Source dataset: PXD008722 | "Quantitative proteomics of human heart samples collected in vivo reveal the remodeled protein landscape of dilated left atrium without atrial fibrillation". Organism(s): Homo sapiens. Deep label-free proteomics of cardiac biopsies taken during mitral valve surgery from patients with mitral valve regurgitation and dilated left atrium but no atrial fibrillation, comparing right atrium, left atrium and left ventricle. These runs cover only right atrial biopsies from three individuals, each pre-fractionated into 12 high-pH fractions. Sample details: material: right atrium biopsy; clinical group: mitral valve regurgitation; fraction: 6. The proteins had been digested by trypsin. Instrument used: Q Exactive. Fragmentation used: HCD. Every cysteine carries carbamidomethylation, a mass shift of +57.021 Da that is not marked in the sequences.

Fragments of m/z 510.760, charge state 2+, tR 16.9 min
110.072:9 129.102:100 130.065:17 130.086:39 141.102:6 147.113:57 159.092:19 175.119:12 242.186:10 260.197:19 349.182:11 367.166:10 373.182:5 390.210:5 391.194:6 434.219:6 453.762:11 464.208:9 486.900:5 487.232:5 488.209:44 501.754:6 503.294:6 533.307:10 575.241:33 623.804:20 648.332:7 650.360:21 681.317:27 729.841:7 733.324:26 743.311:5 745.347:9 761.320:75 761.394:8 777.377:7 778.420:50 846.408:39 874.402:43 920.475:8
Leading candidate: SREDSWLK
ID confidence: almost certain, 99%
Formula: C44H69N13O15
Theoretical neutral mass: 1019.5036 Da
Intensity explained: 66%
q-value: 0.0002
Source protein: Protein NipSnap homolog 2 (NIPSNAP2, O75323)
Species: Homo sapiens
Precursor neutral mass: 1019.505 Da
Residues the ladder does not order: S1-R2
Marked peaks: y1-H2O (129.102), b6 (761.320), y1 (147.113), b4 (488.209), b7 (874.402), a7 (846.408), y1-NH3 (130.086), b5 (575.241), a6 (733.324), immonium W (159.092), y2 (260.197), y4 (533.307), y6 (777.377), y5 (648.332), prec-H2O^2 (501.754), b6-H2O (743.311), b3 (373.182)
Probable co-eluting peptide: IKQFLQSR (2+, m/z 510.30): y1 (175.119), b2 (242.186), y3 (390.210), y4 (503.294), y5 (650.360), y6 (778.420)